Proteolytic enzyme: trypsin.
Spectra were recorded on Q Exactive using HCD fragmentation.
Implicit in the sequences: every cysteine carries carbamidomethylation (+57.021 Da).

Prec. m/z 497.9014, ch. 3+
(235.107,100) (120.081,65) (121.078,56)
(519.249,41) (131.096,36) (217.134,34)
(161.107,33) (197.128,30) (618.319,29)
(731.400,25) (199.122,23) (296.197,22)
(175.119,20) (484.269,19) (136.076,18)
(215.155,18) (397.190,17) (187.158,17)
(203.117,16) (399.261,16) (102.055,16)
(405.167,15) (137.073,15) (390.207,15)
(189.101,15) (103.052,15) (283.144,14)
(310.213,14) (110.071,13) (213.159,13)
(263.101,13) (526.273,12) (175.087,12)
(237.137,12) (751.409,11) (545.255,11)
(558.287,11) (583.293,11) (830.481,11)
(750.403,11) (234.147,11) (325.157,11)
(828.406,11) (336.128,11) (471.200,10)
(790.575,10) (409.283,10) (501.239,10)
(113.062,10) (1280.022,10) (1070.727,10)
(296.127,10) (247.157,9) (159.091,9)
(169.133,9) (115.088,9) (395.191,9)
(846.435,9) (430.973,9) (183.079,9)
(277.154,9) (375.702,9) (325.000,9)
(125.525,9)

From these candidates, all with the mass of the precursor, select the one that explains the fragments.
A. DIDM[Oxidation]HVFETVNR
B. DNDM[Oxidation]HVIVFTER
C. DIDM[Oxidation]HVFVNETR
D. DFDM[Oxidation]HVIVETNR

Candidate D: DFDM[Oxidation]HVIVETNR.

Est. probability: 99%
Peak labels:
235.107	a2
120.081	F immonium
519.249	y4
618.319	y5
731.400	y6
175.119	y1
484.269	y8++
102.055	E immonium
390.207	y3
110.071	H immonium
263.101	b2
830.481	y7
501.239	y4-H2O